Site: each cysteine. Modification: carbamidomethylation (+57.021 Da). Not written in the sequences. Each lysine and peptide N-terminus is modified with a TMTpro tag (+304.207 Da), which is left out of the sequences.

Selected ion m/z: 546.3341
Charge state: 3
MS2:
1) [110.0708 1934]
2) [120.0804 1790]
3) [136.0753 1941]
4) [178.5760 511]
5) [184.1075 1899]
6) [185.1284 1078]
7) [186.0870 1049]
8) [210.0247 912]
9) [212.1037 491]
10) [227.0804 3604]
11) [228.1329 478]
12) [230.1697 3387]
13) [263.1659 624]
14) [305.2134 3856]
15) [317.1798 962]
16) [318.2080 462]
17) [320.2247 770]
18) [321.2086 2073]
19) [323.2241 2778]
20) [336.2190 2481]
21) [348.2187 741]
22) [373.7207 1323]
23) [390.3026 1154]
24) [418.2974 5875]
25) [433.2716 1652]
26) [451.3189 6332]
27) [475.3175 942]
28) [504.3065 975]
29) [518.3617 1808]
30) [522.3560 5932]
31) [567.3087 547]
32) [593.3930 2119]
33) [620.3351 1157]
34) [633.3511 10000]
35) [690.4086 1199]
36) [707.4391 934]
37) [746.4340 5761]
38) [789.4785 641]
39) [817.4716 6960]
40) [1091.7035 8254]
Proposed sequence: QAELALNAAK
Match probability: 0.99
Competing matches: none in contention
Molecular formula: C60[13C]14H127N15[15N]4O21; Intensity explained: 50%; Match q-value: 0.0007; Measured neutral mass: 1635.980 Da; Order taken from the database: none
Peak identities:
  451.3189 y1
  522.3560 y2
  593.3930 y3
  707.4391 y4
  433.2716 b1
  504.3065 b2
  633.3511 b3
  746.4340 b4
  817.4716 b5
  690.4086 y4-NH3
  789.4785 a5
  185.1284 int. LA
  186.0870 int. NA
  228.1329 int. LN
  305.2134 tag ion

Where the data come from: Digestion enzyme: trypsin. What were the spectra measured on? Orbitrap Exploris 480. Fragment m/z values are singly charged equivalents where a charge could be assigned, and as recorded otherwise.